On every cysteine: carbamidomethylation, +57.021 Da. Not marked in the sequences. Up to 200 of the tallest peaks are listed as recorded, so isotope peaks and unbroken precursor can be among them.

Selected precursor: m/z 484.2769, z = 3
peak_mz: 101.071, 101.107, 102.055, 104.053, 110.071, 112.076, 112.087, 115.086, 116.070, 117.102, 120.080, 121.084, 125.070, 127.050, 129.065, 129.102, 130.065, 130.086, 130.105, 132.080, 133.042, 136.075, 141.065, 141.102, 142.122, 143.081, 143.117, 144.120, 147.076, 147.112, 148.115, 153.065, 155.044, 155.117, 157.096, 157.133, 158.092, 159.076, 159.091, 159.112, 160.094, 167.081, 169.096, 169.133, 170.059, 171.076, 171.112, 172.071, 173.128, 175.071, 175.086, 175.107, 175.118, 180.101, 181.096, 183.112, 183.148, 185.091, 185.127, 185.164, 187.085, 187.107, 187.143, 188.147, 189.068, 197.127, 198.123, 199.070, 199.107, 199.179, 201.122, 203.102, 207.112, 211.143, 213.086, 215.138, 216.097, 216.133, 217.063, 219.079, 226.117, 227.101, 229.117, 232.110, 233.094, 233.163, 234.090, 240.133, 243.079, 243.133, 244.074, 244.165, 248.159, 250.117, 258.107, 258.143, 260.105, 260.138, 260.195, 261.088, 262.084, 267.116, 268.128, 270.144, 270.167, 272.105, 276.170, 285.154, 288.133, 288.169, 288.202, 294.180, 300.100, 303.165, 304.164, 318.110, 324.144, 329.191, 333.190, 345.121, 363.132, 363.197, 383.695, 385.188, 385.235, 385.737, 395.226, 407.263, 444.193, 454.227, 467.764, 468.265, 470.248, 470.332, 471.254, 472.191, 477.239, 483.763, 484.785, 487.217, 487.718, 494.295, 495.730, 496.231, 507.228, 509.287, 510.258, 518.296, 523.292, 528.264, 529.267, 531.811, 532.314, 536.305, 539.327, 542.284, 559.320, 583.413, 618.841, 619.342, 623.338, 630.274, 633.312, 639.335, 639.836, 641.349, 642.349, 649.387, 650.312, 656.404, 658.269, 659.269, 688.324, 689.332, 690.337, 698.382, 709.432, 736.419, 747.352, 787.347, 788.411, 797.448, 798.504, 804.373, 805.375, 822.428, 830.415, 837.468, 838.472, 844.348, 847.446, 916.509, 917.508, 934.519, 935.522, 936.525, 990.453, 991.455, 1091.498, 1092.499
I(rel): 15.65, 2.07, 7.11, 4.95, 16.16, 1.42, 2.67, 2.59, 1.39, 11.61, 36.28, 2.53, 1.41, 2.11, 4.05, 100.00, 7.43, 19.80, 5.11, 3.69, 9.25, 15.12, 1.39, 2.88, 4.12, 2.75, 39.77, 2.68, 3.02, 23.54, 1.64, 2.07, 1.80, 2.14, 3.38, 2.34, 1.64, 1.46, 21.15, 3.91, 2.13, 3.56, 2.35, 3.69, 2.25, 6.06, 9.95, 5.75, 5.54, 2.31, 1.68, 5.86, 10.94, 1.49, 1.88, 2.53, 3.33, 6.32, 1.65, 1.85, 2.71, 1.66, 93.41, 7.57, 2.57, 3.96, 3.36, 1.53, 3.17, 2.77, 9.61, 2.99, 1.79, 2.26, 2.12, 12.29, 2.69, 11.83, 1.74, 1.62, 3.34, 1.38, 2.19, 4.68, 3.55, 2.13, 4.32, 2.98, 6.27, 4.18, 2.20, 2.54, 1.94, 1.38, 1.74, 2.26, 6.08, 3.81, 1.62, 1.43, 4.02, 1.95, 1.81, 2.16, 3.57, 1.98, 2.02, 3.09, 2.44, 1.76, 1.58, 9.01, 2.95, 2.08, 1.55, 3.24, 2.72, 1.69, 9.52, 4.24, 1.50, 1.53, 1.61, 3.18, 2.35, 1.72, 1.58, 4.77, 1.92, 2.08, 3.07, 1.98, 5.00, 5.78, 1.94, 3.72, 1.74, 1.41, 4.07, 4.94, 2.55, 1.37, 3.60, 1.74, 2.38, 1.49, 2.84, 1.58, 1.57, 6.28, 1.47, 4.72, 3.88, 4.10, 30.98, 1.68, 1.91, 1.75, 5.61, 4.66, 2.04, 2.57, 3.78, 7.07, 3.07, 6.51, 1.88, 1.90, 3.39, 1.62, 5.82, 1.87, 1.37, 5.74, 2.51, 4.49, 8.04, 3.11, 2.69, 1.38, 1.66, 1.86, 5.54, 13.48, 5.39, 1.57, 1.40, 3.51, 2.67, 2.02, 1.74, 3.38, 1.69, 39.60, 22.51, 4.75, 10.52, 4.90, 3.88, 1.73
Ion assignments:
| m/z | ion |
|---|---|
| 147.112 | y1 |
| 294.180 | y2 |
| 407.263 | y3 |
| 536.305 | y4 |
| 649.387 | y5 |
| 736.419 | y6 |
| 837.468 | y7 |
| 934.519 | y8 |
| 467.764 | y8^2 |
| 531.811 | y9^2 |
| 618.841 | y11^2 |
| 215.138 | b2 |
| 129.102 | y1-18 |
| 130.086 | y1-17 |
| 276.170 | y2-18 |
| 518.296 | y4-18 |
| 916.509 | y8-18 |
| 523.292 | y9-17^2 |
| 197.127 | b2-18 |
| 187.143 | a2 |
| 285.154 | SSK-18 internal |
| 303.165 | SSK internal |
| 528.264 | PTSLE internal |
| 641.349 | PTSLEL internal |
| 101.107 | immonium K |
| 102.055 | immonium E |
| 120.080 | immonium F |
| 121.084 | immonium F iso1 |
| 130.105 | y1-18 iso1 |
| 148.115 | y1 iso1 |
| 188.147 | a2 iso1 |
| 468.265 | y8^2 iso1 |
| 529.267 | PTSLE internal iso1 |
| 532.314 | y9^2 iso1 |
| 619.342 | y11^2 iso1 |
| 642.349 | PTSLEL internal iso1 |
| 838.472 | y7 iso1 |
| 917.508 | y8-18 iso1 |
| 935.522 | y8 iso1 |
| 936.525 | y8 iso2 |
Interpretation: TLSSKPTSLELFK
Confidence: 99%
Modified residues: none
Calculated mass: 1449.8079 Da
Error: +0.7 ppm
Explained intensity: 42%
Bond coverage: 10 of 12
Measured neutral mass: 1449.809 Da
Probably mixed in: VCTTWGNYHWK, 3+, precursor 484.56. Ions: b2 260.105, y2 333.190, y3 470.248, y4 633.312, y5 747.352, y6 804.373, y7 990.453, y8 1091.498

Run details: The sample originates from Sparus aurata. Peptides were generated by digestion with trypsin. MS/MS acquired on Q Exactive.